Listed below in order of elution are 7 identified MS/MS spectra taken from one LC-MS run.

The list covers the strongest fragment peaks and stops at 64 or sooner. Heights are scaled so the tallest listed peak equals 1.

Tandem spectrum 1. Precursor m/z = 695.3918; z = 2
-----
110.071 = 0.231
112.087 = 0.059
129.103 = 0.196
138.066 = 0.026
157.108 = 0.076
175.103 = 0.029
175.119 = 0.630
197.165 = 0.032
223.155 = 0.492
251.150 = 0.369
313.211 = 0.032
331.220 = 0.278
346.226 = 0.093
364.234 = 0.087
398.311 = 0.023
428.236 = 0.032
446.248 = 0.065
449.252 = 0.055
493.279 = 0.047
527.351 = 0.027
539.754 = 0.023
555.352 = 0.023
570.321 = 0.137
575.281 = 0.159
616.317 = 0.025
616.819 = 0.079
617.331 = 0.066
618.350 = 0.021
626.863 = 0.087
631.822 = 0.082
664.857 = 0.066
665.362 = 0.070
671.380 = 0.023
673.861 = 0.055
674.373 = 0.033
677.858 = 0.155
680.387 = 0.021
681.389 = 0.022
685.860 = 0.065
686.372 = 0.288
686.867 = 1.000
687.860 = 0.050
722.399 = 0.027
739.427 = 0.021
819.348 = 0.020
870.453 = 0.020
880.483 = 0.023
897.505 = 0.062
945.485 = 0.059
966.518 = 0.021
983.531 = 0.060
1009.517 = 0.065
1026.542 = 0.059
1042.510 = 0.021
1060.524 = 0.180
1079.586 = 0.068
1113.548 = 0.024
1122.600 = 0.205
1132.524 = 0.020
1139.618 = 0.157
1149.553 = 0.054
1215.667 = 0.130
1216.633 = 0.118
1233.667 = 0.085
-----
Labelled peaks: 175.12 = y1 | 331.22 = y2 | 739.43 = y6 | 897.51 = y8 | 449.25 = y8++ | 1026.54 = y9 | 1139.62 = y10 | 570.32 = y10++ | 626.86 = y11++ | 251.15 = b2 | 364.23 = b3 | 493.28 = b4 | 1215.67 = b11 | 157.11 = y1-H2O | 313.21 = y2-H2O | 722.40 = y6-NH3 | 880.48 = y8-NH3 | 1009.52 = y9-NH3 | 1122.60 = y10-NH3 | 618.35 = y11-NH3++ | 346.23 = b3-H2O | 223.16 = a2 | 686.37 = prec-H2O++ | 686.87 = prec-NH3++ | 110.07 = imm H | 112.09 = imm R-NH3
Best candidate: HIIESAHASLRR
Probability: 99%
Other possibilities: none in contention
Chemical formula: C59H100N22O17; Calculated mass: 1388.7637 Da; Bonds covered: 7 of 11; Measured neutral mass: 1388.769 Da; Stretches of unproven order: S5-A6, H7-L10
Likely interfering peptide: KIAIETSSDDRR (2+), giving 446.25 = y3 | 555.35 = b5 | 945.49 = b9 | 1149.55 = y10

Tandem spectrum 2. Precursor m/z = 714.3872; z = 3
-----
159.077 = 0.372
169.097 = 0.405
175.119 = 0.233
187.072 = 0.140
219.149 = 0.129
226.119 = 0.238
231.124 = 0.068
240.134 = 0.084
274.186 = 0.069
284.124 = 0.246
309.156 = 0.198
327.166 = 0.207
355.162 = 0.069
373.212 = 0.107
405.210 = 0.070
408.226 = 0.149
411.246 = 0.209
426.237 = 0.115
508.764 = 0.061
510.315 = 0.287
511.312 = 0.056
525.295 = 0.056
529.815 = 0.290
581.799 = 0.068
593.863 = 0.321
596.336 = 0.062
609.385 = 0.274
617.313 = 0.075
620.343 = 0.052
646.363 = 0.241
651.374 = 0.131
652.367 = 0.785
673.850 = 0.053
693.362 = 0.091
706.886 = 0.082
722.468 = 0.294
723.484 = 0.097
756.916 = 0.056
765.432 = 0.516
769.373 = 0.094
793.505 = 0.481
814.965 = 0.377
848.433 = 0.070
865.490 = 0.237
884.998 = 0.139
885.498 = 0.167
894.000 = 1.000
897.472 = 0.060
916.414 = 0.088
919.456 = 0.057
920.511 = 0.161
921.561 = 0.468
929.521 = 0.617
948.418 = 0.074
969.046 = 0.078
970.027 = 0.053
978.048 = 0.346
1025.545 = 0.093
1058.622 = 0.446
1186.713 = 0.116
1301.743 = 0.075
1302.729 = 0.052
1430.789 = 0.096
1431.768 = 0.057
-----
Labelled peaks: 175.12 = y1 | 274.19 = y2 | 411.25 = y3 | 510.32 = y4 | 609.39 = y5 | 722.47 = y6 | 793.51 = y7 | 921.56 = y8 | 1058.62 = y9 | 529.82 = y9++ | 1186.71 = y10 | 593.86 = y10++ | 1301.74 = y11 | 651.37 = y11++ | 1430.79 = y12 | 765.43 = y13++ | 814.97 = y14++ | 865.49 = y15++ | 894.00 = y16++ | 929.52 = y17++ | 978.05 = y18++ | 652.37 = y18+++ | 187.07 = b2 | 284.12 = b3 | 355.16 = b4 | 706.89 = y12-H2O++ | 756.92 = y13-NH3++ | 885.00 = y16-H2O++ | 920.51 = y17-H2O++ | 969.05 = y18-H2O++ | 693.36 = b8-H2O | 159.08 = a2 | 327.17 = a4 | 169.10 = AP internal | 226.12 = PAG internal | 240.13 = APA internal | 426.24 = PAGTV internal | 885.50 = y16-H2O++ M+1
Best candidate: DAPAGTVVEDKHQALVVHVR
Probability: 99%
Other possibilities: none in contention
Chemical formula: C93H153N29O29; Calculated mass: 2140.1389 Da; Bonds covered: 18 of 19; Measured neutral mass: 2140.140 Da; Stretches of unproven order: D1-A2

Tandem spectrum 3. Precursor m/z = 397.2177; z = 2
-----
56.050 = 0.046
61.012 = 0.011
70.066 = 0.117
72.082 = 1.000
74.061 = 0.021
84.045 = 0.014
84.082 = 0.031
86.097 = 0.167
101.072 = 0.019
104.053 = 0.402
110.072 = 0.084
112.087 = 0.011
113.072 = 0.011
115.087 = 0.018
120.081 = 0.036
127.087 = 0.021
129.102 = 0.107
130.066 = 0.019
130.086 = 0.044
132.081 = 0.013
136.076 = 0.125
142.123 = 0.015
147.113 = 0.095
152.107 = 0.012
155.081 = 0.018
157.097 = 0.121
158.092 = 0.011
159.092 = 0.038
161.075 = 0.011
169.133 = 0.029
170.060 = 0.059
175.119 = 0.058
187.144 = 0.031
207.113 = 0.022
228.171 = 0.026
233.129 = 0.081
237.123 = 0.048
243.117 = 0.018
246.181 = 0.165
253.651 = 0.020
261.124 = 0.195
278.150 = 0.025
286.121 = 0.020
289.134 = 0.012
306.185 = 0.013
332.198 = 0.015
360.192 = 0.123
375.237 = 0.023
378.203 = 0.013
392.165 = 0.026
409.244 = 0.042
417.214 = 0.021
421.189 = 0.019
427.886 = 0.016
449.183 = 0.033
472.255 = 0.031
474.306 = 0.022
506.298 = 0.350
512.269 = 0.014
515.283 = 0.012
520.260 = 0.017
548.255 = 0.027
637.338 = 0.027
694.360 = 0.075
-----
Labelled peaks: 147.11 = y1 | 246.18 = y2 | 409.24 = y3 | 506.30 = y4 | 253.65 = y4++ | 637.34 = y5 | 694.36 = y6 | 157.10 = b2 | 548.26 = b5 | 130.09 = y1-NH3 | 228.17 = y2-H2O | 129.10 = a2 | 520.26 = a5 | 233.13 = PY-CO internal | 261.12 = PY internal | 286.12 = GMP internal | 360.19 = PYV internal | 392.17 = MPY internal | 449.18 = GMPY internal | 70.07 = imm P | 72.08 = imm V | 84.08 = imm K-NH3 | 104.05 = imm M | 136.08 = imm Y
Best candidate: VGMPYVK
Probability: 99%
Other possibilities: none in contention
Chemical formula: C37H60N8O9S; Calculated mass: 792.4204 Da; Bonds covered: 6 of 6; Measured neutral mass: 792.421 Da; Stretches of unproven order: none

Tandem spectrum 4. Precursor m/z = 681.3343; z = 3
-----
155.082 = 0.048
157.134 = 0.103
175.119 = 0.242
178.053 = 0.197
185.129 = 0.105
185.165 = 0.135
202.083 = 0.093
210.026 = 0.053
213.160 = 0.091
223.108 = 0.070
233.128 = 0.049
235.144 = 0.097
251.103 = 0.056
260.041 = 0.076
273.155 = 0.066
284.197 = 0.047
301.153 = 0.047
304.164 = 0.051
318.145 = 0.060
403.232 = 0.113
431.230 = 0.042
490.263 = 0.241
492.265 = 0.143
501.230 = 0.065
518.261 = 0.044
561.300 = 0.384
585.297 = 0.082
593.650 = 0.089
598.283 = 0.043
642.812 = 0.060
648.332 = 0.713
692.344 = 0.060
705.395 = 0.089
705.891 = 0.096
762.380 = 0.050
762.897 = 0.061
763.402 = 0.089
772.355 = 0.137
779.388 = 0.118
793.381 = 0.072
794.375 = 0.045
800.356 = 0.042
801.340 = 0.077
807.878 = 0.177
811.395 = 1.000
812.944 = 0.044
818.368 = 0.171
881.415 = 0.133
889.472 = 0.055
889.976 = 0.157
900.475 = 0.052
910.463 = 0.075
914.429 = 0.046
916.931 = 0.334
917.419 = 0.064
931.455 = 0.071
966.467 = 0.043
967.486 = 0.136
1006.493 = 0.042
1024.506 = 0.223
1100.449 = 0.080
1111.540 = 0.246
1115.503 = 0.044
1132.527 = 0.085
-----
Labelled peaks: 175.12 = y1 | 304.16 = y2 | 403.23 = y3 | 490.26 = y4 | 561.30 = y5 | 648.33 = y6 | 811.40 = y7 | 910.46 = y8 | 967.49 = y9 | 1024.51 = y10 | 1111.54 = y11 | 185.13 = b2 | 501.23 = b5 | 598.28 = b6 | 818.37 = b8 | 931.46 = b9 | 1132.53 = b12 | 793.38 = y7-H2O | 794.38 = y7-NH3 | 1006.49 = y10-H2O | 762.38 = y15-H2O++ | 800.36 = b8-H2O | 801.34 = b8-NH3 | 914.43 = b9-NH3 | 1115.50 = b12-NH3 | 157.13 = a2 | 202.08 = SGG internal | 223.11 = YS-CO internal | 251.10 = YS internal | 301.15 = SGGV internal | 318.15 = PYG internal | 431.23 = PYGL internal | 518.26 = PYGLS internal
Best candidate: IANDSPYGLSGGVYSASVER
Probability: 99%
Other possibilities: none in contention
Chemical formula: C88H136N24O32; Calculated mass: 2040.9752 Da; Bonds covered: 15 of 19; Measured neutral mass: 2040.981 Da; Stretches of unproven order: I1-A2, N3-S5, Y7-G8

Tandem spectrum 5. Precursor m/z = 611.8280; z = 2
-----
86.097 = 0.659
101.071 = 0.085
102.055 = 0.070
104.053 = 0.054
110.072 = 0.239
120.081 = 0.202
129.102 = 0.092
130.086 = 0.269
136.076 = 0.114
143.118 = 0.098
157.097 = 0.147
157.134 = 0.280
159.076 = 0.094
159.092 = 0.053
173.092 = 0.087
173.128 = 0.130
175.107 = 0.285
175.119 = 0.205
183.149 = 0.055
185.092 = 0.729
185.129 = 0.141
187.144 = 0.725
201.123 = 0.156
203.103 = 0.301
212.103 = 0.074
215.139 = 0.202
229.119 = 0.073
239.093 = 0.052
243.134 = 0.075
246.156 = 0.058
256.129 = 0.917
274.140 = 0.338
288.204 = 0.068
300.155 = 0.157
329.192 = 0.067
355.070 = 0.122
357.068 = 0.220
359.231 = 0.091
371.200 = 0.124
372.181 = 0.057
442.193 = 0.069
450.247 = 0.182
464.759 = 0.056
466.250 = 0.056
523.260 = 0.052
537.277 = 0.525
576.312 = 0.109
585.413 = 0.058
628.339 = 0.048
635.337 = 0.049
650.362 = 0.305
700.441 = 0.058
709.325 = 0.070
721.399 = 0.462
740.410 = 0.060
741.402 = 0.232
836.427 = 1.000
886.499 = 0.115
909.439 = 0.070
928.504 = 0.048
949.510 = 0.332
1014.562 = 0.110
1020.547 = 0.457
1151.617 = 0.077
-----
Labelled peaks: 175.12 = y1 | 246.16 = y2 | 450.25 = y4 | 537.28 = y5 | 650.36 = y6 | 721.40 = y7 | 836.43 = y8 | 949.51 = y9 | 1020.55 = y10 | 203.10 = b2 | 274.14 = b3 | 466.25 = y9-H2O++ | 185.09 = b2-H2O | 256.13 = b3-H2O | 175.11 = a2 | 157.13 = AI-CO internal | 173.09 = TA internal | 173.13 = IS-CO internal | 185.13 = AI internal | 201.12 = IS internal | 229.12 = ID internal | 300.16 = AID internal | 86.10 = imm L/I | 120.08 = imm F
Best candidate: TTAIDAISGFAR
Probability: 99%
Other possibilities: none in contention
Chemical formula: C53H87N15O18; Calculated mass: 1221.6354 Da; Bonds covered: 9 of 11; Measured neutral mass: 1221.641 Da; Stretches of unproven order: G9-F10
Likely interfering peptide: TIEIEVHQADDLLIAR (3+), giving 215.14 = b2 | 585.41 = y5 | 886.50 = y8 | 1014.56 = y9 | 1151.62 = y10

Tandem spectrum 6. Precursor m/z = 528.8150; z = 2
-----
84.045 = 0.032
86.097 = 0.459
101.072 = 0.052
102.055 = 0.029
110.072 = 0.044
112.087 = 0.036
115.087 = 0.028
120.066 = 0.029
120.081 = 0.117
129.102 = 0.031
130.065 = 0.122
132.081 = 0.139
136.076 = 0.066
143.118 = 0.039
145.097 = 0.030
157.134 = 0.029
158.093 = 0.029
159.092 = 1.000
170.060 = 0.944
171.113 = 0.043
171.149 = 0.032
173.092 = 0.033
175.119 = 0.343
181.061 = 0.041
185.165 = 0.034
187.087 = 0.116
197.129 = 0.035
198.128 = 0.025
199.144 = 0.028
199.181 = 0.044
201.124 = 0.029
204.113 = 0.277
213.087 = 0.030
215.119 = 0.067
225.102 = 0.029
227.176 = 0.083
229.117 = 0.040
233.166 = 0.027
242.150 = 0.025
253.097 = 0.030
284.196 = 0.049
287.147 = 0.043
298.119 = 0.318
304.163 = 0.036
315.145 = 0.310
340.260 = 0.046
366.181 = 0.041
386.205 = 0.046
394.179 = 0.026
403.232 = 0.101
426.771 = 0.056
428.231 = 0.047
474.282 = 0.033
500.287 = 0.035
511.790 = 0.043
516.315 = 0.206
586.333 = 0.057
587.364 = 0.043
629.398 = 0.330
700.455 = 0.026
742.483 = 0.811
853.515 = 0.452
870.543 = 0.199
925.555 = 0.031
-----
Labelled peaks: 175.12 = y1 | 304.16 = y2 | 403.23 = y3 | 516.32 = y4 | 629.40 = y5 | 742.48 = y6 | 870.54 = y7 | 315.15 = b2 | 428.23 = b3 | 158.09 = y1-NH3 | 386.21 = y3-NH3 | 853.52 = y7-NH3 | 426.77 = y7-H2O++ | 298.12 = b2-NH3 | 287.15 = a2 | 199.18 = LL-CO internal | 201.12 = VE-CO internal | 227.18 = LL internal | 229.12 = VE internal | 242.15 = QL internal | 340.26 = LLL internal | 84.05 = imm E-H2O | 86.10 = imm L/I | 101.07 = imm Q | 102.06 = imm E | 112.09 = imm R-NH3 | 159.09 = imm W
Best candidate: WQLLLVER
Probability: 99%
Other possibilities: none in contention
Chemical formula: C50H81N13O12; Calculated mass: 1055.6128 Da; Bonds covered: 7 of 7; Measured neutral mass: 1055.615 Da; Stretches of unproven order: none

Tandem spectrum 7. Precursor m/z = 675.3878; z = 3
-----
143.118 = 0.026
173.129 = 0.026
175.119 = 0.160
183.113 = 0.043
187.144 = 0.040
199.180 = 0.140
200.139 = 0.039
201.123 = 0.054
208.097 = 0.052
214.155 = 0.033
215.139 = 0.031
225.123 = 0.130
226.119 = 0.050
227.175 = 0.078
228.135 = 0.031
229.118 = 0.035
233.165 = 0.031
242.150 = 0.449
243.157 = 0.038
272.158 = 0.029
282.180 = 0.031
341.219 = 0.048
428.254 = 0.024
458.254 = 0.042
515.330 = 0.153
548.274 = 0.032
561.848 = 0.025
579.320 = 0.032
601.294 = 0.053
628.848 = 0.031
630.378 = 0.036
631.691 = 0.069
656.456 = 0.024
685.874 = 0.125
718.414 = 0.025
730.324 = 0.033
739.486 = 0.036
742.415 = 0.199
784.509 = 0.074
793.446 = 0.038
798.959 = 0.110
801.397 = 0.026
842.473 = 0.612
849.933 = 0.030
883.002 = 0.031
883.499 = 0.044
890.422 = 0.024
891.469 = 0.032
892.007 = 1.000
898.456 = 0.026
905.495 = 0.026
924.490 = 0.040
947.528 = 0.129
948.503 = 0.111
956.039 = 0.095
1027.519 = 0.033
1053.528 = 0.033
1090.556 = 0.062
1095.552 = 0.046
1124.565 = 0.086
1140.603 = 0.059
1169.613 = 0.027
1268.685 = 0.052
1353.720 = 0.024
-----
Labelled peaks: 175.12 = y1 | 515.33 = y4 | 458.25 = y7++ | 579.32 = y9++ | 628.85 = y10++ | 685.87 = y11++ | 742.42 = y12++ | 798.96 = y13++ | 842.47 = y14++ | 892.01 = y15++ | 956.04 = y16++ | 242.15 = b2 | 341.22 = b3 | 428.25 = b4 | 1027.52 = y8-NH3 | 1140.60 = y9-NH3 | 1353.72 = y11-NH3 | 883.00 = y15-H2O++ | 883.50 = y15-NH3++ | 947.53 = y16-NH3++ | 225.12 = b2-NH3 | 214.16 = a2 | 173.13 = SL-CO internal | 183.11 = SL-H2O internal | 199.18 = LL-CO internal | 200.14 = QV-CO internal | 201.12 = SL internal | 227.18 = LL internal | 228.14 = QV internal | 229.12 = DI internal
Best candidate: IQVSLLNVLEERDIQVR
Probability: 99%
Other possibilities: none in contention
Chemical formula: C88H154N26O28; Calculated mass: 2023.1426 Da; Bonds covered: 11 of 16; Measured neutral mass: 2023.142 Da; Stretches of unproven order: L9-E10, E11-D13, I14-V16

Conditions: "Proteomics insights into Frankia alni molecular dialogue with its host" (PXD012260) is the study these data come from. The sample comes from Frankia alni ACN14a. The sample: strain: ACN14a. The proteins had been digested by trypsin. MS/MS acquired on Q Exactive.